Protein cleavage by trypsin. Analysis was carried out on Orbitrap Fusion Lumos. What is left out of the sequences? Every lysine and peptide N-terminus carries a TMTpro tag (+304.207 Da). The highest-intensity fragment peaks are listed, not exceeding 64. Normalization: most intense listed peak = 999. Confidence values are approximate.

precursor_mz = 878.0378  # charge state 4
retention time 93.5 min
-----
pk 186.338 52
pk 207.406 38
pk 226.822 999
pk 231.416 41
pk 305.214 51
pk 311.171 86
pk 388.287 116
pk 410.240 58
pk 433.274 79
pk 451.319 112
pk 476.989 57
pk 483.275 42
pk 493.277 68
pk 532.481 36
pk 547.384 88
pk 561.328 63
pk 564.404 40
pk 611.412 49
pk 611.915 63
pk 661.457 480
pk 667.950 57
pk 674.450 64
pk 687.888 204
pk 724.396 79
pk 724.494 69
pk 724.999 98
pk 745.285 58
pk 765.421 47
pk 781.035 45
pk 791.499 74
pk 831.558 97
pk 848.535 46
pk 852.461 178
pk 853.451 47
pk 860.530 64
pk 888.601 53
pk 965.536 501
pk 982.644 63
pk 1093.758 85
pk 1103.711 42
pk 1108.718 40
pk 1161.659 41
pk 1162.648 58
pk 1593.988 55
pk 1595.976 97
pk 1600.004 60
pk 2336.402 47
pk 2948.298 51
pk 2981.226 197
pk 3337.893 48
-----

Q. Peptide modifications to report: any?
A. Negative.

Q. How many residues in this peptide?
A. 23 amino acid residues.

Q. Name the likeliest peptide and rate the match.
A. QQYQLPVNVTASTLTLLLQKPLK
Estimated confidence: 99%
Close rivals: n/a

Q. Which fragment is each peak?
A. y1 (451.319) | y2 (564.404) | y3 (661.457) | y4 (1093.758) | y4++ (547.384) | y5++ (611.412) | y6++ (667.950) | y7++ (724.494) | y8++ (781.035) | y9++ (831.558) | b1 (433.274) | b2 (561.328) | b3 (724.396) | b4 (852.461) | b5 (965.536) | b7 (1161.659) | y15-H2O++ (1108.718) | PVN internal (311.171) | PVNV internal (410.240) | LQK internal (674.450) | tag ion (305.214) | y5++ iso1 (611.915) | y7++ iso1 (724.999)

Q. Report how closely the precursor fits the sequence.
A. m/z (calc) = 878.0376; error = +0.2 ppm.

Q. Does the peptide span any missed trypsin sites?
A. It has none.